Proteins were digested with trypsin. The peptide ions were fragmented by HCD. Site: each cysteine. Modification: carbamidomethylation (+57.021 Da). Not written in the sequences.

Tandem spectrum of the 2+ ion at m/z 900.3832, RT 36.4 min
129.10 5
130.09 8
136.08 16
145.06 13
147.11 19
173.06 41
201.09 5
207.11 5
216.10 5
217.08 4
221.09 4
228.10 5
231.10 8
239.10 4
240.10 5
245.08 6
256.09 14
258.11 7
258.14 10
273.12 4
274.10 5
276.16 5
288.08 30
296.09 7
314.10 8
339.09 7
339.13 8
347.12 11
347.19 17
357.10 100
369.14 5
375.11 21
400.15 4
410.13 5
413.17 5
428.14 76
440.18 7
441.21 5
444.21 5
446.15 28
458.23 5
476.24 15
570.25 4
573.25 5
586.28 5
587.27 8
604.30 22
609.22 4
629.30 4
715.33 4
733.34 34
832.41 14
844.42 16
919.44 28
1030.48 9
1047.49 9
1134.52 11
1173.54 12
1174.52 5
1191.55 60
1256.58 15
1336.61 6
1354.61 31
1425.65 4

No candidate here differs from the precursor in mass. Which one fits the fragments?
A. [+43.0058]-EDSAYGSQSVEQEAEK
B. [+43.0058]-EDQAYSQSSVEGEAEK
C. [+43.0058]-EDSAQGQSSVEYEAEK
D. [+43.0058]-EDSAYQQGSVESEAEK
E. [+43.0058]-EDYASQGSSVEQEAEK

It is A, [+43.0058]-EDSAYGSQSVEQEAEK. The b and y ion matches total 18 for A, 6 for B, 10 for C, 12 for D and 12 for E.

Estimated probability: 0.99
Peak annotations:
y1-H2O	129.10
y1-NH3	130.09
imm(Y)	136.08
a1	145.06
y1	147.11
b1	173.06
EA internal	201.09
SQ internal	216.10
YG internal	221.09
EQ-H2O internal	240.10
DSA-H2O internal	256.09
EQ internal	258.11
y2-H2O	258.14
GSQ internal	273.12
DSA internal	274.10
y2	276.16
b2	288.08
a3	347.12
y3	347.19
b3-H2O	357.10
b3	375.11
b4-H2O	428.14
QSVE internal	444.21
b4	446.15
y4-H2O	458.23
y4	476.24
y5-H2O	586.28
y5-NH3	587.27
y5	604.30
b5	609.22
y6-H2O	715.33
y6	733.34
y7	832.41
y8	919.44
y9-NH3	1030.48
y9	1047.49
y10	1134.52
y11-H2O	1173.54
y11-NH3	1174.52
y11	1191.55
y12-H2O	1336.61
y12	1354.61
y13	1425.65